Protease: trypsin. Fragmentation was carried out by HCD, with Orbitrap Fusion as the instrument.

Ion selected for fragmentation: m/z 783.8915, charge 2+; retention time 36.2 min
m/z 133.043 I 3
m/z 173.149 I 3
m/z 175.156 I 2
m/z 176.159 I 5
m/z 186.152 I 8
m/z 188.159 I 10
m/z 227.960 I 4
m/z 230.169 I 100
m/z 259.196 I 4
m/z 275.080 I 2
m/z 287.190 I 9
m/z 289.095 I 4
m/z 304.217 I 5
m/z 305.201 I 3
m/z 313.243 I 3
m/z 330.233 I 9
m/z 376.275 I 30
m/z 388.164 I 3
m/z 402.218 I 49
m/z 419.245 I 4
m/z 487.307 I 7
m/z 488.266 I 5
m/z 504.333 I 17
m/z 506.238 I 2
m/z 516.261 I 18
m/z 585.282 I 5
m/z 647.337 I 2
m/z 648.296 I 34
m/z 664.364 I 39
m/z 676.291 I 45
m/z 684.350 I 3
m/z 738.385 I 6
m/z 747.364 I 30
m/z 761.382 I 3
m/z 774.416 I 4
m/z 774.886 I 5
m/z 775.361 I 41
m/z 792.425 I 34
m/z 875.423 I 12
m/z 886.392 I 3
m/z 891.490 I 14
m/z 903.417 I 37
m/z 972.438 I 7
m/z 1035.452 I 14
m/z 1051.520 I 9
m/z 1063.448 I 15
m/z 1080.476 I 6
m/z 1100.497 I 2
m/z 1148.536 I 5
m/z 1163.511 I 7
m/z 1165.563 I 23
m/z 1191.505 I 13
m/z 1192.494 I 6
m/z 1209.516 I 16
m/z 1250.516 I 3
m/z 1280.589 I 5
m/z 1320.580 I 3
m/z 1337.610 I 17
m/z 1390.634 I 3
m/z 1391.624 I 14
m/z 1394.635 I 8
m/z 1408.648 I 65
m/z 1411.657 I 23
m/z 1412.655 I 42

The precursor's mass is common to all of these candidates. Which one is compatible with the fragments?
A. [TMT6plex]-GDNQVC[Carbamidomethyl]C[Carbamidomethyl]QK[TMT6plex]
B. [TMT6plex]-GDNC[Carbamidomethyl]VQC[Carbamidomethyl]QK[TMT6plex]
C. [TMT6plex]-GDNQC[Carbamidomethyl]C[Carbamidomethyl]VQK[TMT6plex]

Candidate B: [TMT6plex]-GDNC[Carbamidomethyl]VQC[Carbamidomethyl]QK[TMT6plex]. The matched b and y ions number 12 for A, 16 for B and 10 for C.

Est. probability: 99%
Fragment assignments:
cleaved tag	230.169
b2	402.218
b4	676.291
b5	775.361
y3	664.364
b6	903.417
y4	792.425
a4	648.296
a5	747.364
y1	376.275
y7	1165.563
b3	516.261
y2	504.333
b7	1063.448
a7	1035.452
y5	891.490
b8	1191.505
a6	875.423
b1	287.190
y6	1051.520
y2-NH3	487.307
a8	1163.511
a3	488.266
precursor-H2O²⁺	774.886
y7-NH3	1148.536
y8	1280.589
y4-H2O	774.416
a1	259.196
int(QC[Carbamidomethyl])	289.095
b6-NH3	886.392
imm(C(cam))	133.043
int(C[Carbamidomethyl]VQ)	388.164
y3-NH3	647.337
int(NC[Carbamidomethyl])	275.080